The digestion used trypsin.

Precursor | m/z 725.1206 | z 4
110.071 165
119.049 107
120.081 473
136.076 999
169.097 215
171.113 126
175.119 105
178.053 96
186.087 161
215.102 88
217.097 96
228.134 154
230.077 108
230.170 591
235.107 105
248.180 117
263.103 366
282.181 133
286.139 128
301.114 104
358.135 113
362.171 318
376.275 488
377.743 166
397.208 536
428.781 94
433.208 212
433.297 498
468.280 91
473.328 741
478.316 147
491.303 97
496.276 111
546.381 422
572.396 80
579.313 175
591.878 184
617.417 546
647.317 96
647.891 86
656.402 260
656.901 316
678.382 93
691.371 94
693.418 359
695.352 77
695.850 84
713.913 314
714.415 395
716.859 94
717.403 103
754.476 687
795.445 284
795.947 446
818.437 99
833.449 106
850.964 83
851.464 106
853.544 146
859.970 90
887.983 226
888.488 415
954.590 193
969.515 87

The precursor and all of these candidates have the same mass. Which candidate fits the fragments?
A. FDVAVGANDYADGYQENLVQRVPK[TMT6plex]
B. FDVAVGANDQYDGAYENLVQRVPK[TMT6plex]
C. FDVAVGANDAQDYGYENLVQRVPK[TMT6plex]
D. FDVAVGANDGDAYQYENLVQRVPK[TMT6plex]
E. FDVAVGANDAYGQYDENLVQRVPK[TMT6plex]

Option E, FDVAVGANDAYGQYDENLVQRVPK[TMT6plex]. How many b and y ions does each candidate match? 11 for A, 10 for B, 11 for C, 10 for D and 14 for E.

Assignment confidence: very strong, 99%
Peak assignments: imm. F at 120.081 | imm. Y at 136.076 | int AVG at 228.134 | intact tag at 230.170 | a2 at 235.107 | b2 at 263.103 | int DVA at 286.139 | int AND at 301.114 | int GAND at 358.135 | b3 at 362.171 | y1 at 376.275 | y5^2 at 428.781 | b4 at 433.208 | y2 at 473.328 | y6^2 at 478.316 | y3 at 572.396 | y8^2 at 591.878 | y9-NH3^2 at 647.891 | y9^2 at 656.402 | y9^2 iso1 at 656.901 | y10^2 at 713.913 | y10^2 iso1 at 714.415 | y11^2 at 795.445 | y11^2 iso1 at 795.947 | y12-NH3^2 at 850.964 | y12-NH3^2 iso1 at 851.464 | y13^2 at 887.983 | y13^2 iso1 at 888.488 | y14^2 at 969.515